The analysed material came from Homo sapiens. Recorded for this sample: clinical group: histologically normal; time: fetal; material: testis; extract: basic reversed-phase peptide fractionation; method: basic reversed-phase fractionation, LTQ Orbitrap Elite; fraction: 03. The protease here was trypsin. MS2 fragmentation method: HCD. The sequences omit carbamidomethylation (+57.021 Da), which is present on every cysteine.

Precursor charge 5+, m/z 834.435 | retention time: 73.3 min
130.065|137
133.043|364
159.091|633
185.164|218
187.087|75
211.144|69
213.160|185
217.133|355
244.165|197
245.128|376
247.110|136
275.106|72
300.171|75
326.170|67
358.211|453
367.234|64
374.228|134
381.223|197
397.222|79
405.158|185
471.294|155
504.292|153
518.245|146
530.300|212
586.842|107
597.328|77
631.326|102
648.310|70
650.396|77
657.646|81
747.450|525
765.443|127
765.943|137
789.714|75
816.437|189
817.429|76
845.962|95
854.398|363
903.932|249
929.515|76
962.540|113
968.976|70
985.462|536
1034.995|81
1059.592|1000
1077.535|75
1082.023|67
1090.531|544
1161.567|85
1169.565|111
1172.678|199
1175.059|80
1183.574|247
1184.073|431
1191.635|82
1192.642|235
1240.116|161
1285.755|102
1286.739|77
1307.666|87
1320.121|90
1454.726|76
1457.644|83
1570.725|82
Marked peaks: [(244.165, "y2"), (381.223, "y3"), (650.396, "y6"), (747.450, "y7"), (374.228, "y7^2+"), (962.540, "y9"), (1059.592, "y10"), (530.300, "y10^2+"), (1172.678, "y11"), (586.842, "y11^2+"), (1285.755, "y12"), (765.443, "y14^2+"), (1457.644, "b12"), (1570.725, "b13"), (854.398, "b14^2+"), (903.932, "b15^2+"), (985.462, "b16^2+"), (1090.531, "b18^2+"), (1183.574, "b19^2+"), (1240.116, "b20^2+"), (1320.121, "b21^2+"), (1082.023, "b18-17^2+"), (1175.059, "b19-17^2+"), (133.043, "a1"), (185.164, "int(LV-28)"), (211.144, "int(PI)"), (213.160, "int(LV)"), (217.133, "int(PF-28)"), (245.128, "int(PF)"), (300.171, "int(IW)"), (358.211, "int(PFI)"), (367.234, "int(PGLV)"), (397.222, "int(PIW)"), (405.158, "int(CPF)"), (471.294, "int(PFIL)"), (504.292, "int(PGLVH)"), (518.245, "int(LCPF)"), (159.091, "imm(W)"), (765.943, "y14^2+ isotope"), (1184.073, "b19^2+ isotope")]
Sequence: CLQQALHTFQN[Deamidated]DIHVYPIWLCPFILPSQPGLVHPK
Match confidence: low
Runners-up: CLQQALHTFQ[Deamidated]NDIHVYPIWLCPFILPSQPGLVHPK (very low); CLQQ[Deamidated]ALHTFQNDIHVYPIWLCPFILPSQPGLVHPK (very low); CLQ[Deamidated]QALHTFQNDIHVYPIWLCPFILPSQPGLVHPK (very low)
Too few site-determining ions to place the modification firmly.
Protein: Delta(24)-sterol reductase (DHCR24, Q15392)
Residues: 393-427
Taxon: Homo sapiens